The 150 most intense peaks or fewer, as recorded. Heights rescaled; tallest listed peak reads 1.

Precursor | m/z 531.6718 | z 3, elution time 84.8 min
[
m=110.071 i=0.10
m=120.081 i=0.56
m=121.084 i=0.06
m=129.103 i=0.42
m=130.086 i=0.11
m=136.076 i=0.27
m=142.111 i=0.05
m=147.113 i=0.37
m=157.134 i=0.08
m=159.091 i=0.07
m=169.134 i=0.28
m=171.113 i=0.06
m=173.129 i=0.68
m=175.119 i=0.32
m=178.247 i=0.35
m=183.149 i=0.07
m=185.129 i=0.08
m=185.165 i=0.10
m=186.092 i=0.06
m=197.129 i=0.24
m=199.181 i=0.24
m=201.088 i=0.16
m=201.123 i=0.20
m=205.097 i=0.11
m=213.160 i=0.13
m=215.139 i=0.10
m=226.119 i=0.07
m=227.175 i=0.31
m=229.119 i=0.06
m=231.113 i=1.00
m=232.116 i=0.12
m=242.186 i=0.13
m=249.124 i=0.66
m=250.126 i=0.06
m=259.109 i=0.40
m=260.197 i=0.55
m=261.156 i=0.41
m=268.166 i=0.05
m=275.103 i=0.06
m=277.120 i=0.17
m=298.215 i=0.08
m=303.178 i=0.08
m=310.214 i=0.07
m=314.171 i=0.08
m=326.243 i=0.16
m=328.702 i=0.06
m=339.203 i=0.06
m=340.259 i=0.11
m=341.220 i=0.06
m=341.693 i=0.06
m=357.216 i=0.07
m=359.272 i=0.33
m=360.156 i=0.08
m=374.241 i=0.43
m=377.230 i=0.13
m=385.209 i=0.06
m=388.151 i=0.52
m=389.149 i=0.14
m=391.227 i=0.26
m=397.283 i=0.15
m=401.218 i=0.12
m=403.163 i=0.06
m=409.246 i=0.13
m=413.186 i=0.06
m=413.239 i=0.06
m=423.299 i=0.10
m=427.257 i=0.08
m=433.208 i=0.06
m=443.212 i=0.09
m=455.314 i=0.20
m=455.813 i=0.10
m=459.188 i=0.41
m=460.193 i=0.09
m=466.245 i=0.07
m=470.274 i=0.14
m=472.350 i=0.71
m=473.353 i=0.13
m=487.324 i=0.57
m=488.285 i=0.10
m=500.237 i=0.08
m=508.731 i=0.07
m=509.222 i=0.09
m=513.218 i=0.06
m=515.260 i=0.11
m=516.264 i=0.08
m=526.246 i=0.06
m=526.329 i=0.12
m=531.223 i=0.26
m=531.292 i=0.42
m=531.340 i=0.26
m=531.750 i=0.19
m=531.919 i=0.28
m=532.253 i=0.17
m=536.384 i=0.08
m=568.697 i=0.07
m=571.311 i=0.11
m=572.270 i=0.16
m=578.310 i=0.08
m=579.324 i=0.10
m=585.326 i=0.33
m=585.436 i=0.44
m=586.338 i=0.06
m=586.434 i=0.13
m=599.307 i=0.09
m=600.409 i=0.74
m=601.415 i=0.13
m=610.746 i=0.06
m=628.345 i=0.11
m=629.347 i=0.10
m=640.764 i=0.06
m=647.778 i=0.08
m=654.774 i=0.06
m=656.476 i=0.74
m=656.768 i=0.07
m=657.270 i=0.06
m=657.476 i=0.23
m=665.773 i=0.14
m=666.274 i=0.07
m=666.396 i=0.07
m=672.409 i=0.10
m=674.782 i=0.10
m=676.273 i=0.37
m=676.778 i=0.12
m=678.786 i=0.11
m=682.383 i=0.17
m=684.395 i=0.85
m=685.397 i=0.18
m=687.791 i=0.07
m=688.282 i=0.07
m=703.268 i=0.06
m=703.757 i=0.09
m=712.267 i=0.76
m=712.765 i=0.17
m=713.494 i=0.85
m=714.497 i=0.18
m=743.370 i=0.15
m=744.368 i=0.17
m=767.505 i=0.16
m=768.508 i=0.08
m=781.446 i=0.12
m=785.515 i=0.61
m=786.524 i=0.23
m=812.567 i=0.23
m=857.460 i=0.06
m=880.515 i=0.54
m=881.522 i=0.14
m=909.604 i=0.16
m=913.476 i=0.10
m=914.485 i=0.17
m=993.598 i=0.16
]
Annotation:
mz,ion
147.113,y1
261.156,y2
374.241,y3
487.324,y4
600.409,y5
713.494,y6
812.567,y7
455.314,y8++
242.186,b2
585.326,b5
684.395,b6
781.446,b7
391.227,b7++
880.515,b8
993.598,b9
129.103,y1-H2O
130.086,y1-NH3
357.216,y3-NH3
310.214,internal PVI
314.171,internal VDV
326.243,internal VIL
340.259,internal ILI
341.220,internal ILN
423.299,internal PVIL
443.212,internal EVDV
536.384,internal PVILI
455.813,y8++ isotope
601.415,y5 isotope
685.397,b6 isotope
714.497,y6 isotope
881.522,b8 isotope
Sequences that fit:
  LKEVDVPVILILNK 0.99
Elemental formula: C75H133N17O20; Precursor mass error: +1.4 ppm; Backbone bonds with an ion: 10 of 13; Order not fixed by the main ion series: L1-K2, E3-D5
Looks chimeric with: EFEAILVLK [z=2] - y2 260.197, b2 277.120, y4 472.350, y5 585.436, y6 656.476, y7 785.515

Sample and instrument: The biological material was derived from Moorella thermoacetica ATCC 39073. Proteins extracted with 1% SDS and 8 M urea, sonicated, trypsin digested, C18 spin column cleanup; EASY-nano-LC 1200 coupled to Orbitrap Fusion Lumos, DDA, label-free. Proteolytic enzyme: trypsin. Data were collected with HCD fragmentation on Orbitrap Fusion Lumos.